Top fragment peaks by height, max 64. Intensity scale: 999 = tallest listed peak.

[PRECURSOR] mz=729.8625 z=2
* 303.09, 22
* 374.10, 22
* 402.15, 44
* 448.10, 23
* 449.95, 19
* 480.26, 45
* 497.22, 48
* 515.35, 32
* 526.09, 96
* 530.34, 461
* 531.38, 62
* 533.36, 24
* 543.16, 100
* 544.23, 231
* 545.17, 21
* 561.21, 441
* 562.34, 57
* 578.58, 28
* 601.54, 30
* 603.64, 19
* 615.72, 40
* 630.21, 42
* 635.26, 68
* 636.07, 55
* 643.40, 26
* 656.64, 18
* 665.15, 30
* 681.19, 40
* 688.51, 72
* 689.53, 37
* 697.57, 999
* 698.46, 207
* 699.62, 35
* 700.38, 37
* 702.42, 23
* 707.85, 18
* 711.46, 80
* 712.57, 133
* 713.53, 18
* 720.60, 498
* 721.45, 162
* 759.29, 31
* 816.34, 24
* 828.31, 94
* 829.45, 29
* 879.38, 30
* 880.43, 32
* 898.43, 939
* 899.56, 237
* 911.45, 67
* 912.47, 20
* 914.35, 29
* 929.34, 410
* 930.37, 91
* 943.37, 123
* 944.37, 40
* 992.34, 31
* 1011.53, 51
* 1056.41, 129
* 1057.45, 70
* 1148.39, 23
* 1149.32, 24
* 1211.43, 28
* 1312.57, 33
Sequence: GM[+15.9949]DQIPTGLPGQTK - 90%
Formula: C61H103N17O22S
Calculated mass: 1457.7184 Da
Error: -5.5 ppm
Explained intensity: 56%
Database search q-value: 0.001
Species: Butyrivibrio fibrisolvens
Observed mass: 1457.710 Da
Residues the ladder does not order: G1-Q4, P6-T7, P10-Q12
Assigned peaks:
448.10 → b4
530.34 → y5
531.38 → y5 13C
543.16 → b5-H2O
544.23 → b5-NH3
545.17 → b5-NH3 13C
561.21 → b5
562.34 → b5 13C
630.21 → a6
643.40 → y6
700.38 → y7
720.60 → prec-H2O(2+)
759.29 → b7
816.34 → b8
880.43 → y9-H2O
898.43 → y9
899.56 → y9 13C
911.45 → b9-H2O
929.34 → b9
930.37 → b9 13C
1011.53 → y10
1211.43 → b12
1312.57 → b13

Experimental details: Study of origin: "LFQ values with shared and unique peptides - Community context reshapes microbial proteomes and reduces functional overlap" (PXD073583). Cell pellets sonicated, proteins separated by SDS-PAGE with in-gel digestion, or S-Trap plus basic pH reversed-phase fractionation for pairwise pellets; supernatants enriched with StrataClean beads then gel. C18 nanoLC, CID data-dependent MS/MS on LTQ Orbitrap, Velos Pro or Elite. Conditions of this sample: medium: YCFA medium. The enzyme used for digestion was trypsin. Fragmented using CID. Low-resolution MS/MS; allow 0.5 m/z on fragment masses.